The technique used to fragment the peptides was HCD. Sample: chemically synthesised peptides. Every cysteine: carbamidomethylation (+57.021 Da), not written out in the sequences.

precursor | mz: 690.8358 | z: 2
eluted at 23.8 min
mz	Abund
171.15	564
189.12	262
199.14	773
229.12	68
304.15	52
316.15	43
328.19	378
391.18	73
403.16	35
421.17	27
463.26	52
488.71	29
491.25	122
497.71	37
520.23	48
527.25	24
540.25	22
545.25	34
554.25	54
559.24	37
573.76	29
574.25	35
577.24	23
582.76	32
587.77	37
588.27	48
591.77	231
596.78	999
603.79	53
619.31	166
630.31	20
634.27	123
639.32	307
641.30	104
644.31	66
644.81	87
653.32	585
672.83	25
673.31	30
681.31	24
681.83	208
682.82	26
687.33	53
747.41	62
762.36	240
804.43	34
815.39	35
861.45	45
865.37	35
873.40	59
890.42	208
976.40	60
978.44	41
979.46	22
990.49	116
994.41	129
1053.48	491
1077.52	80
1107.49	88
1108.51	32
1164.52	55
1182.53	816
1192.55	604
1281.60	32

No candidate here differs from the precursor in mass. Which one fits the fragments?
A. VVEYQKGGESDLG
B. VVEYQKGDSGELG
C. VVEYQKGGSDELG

Selected: A, VVEYQKGGESDLG. b and y ions with a match: 25 for A, 20 for B and 22 for C.

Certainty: 99%
Annotated peaks: 189.12 is y2 +LG | 304.15 is y3 +D | 391.18 is y4 +S | 577.24 is y6 +GE | 634.27 is y7 +G | 762.36 is y8 +K | 890.42 is y9 +Q | 1053.48 is y10 +Y | 527.25 is y10^2+ | 1182.53 is y11 +E | 591.77 is y11^2+ | 1281.60 is y12 +V | 641.30 is y12^2+ | 199.14 is b2 +VV | 328.19 is b3 +E | 491.25 is b4 +Y | 619.31 is b5 +Q | 747.41 is b6 +K | 804.43 is b7 +G | 861.45 is b8 +G | 990.49 is b9 +E | 1077.52 is b10 +S | 1192.55 is b11 +D | 596.78 is b11^2+ | 653.32 is b12^2+ +L | 559.24 is y6-H2O | 873.40 is y9-NH3 | 1164.52 is y11-H2O | 582.76 is y11-H2O^2+ | 587.77 is b11-H2O^2+ | 644.31 is b12-H2O^2+ | 644.81 is b12-NH3^2+ | 171.15 is a2 | 463.26 is a4 | 681.83 is precursor-H2O^2+ | 229.12 is internal VE | 316.15 is internal SDL | 403.16 is internal EYQ-H2O | 421.17 is internal EYQ | 588.27 is b11-H2O^2+ iso1